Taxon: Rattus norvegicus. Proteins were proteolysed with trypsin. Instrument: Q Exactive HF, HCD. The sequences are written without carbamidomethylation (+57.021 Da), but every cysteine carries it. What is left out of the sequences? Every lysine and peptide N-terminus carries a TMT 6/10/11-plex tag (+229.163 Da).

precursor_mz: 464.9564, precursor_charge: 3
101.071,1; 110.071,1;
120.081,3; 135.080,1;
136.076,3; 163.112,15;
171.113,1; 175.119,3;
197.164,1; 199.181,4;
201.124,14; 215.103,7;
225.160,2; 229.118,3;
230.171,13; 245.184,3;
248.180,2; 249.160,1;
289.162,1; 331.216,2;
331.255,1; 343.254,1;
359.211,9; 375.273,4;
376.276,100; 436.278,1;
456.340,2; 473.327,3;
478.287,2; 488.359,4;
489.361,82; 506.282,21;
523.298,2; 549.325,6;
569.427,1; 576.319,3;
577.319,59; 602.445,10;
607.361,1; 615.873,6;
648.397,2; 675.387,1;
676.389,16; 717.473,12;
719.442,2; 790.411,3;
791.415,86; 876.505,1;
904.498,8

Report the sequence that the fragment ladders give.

For the precursor at m/z 464.9564 in charge state 3+, the neutral mass is 1391.847 Da.

y series read C-terminus first; origin at water plus a proton (19.018):
y1 376.276: +357.258 = K(+229.16)
y2 489.361: +113.085 = L/I
y3 602.445: +113.084 = L/I
y4 717.473: +115.028 = D
Last y ion to MH+: 675.38 = a gap, left open

b series, N-terminal end first, starting from the mass of a proton (1.007):
b1 359.211: +358.204 = E with the terminal +229.16
b2 506.282: +147.071 = F
b3 577.319: +71.037 = A
b4 676.389: +99.070 = V
b5 791.415: +115.026 = D
b6 904.498: +113.083 = L/I
From the end of the b ladder to the whole peptide (MH+, less water): 470.35 = maybe K(+229.16) + L/I; order not shown

The matched sequence, EFAVDIIK, has a theoretical mass of 1391.843 Da. The mass differences alone cannot distinguish L from I.

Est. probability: 99%
Matched peaks:
| m/z | ion |
|---|---|
| 376.28 | y_1 |
| 791.42 | b_5 |
| 489.36 | y_2 |
| 577.32 | b_3 |
| 506.28 | b_2 |
| 676.39 | b_4 |
| 201.12 | int. DI-CO |
| 230.17 | cleaved tag |
| 717.47 | y_4 |
| 602.45 | y_3 |
| 359.21 | b_1 |
| 904.50 | b_6 |
| 215.10 | int. VD |
| 549.33 | a_3 |
| 229.12 | int. DI |
| 120.08 | imm(F) |
| 245.18 | y_2^2 |
| 478.29 | a_2 |
| 648.40 | a_4 |
| 331.22 | a_1 |
| 876.51 | a_6 |
| 171.11 | int. AV |